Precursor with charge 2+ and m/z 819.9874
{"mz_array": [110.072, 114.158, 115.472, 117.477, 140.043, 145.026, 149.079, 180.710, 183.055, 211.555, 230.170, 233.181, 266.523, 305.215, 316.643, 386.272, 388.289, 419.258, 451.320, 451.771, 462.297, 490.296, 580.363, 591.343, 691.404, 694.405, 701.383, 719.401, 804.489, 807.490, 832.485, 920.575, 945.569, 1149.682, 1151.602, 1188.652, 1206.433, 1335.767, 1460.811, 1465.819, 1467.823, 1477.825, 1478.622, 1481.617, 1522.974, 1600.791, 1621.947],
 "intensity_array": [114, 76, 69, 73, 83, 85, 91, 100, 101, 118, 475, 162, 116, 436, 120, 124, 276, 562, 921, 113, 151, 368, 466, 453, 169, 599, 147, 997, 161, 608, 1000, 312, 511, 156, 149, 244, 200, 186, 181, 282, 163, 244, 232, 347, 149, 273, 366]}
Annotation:
451.320 → y1 +K[TMTpro]
580.363 → y2 +E
694.405 → y3 +N
807.490 → y4 +L
920.575 → y5 +I
1149.682 → y7 +TQ
419.258 → b1 +[TMTpro]-N
490.296 → b2 +A
591.343 → b3 +T
719.401 → b4 +Q
832.485 → b5 +I
945.569 → b6 +L
1188.652 → b8 +NE
462.297 → a2
691.404 → a4
804.489 → a5
305.215 → tag ion
Sequences that fit:
#1 [TMTpro]-NATQILNEK[TMTpro] (confidence 0.99)
Chemical formula: C59[13C]14H125N15[15N]4O22; Calculated mass: 1637.9598 Da; Mass error: +0.3 ppm; Intensity explained: 61%; Bonds covered: 8 of 8; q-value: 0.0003

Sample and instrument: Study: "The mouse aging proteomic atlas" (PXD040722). Sample species: Mus musculus. Recorded for this sample: strain: C57BL/6J; genotype: wild type; mixed in run: ages 6, 15, 24 and 30 months. The enzyme used for digestion was trypsin. The mass spectrometer was Orbitrap Fusion Lumos.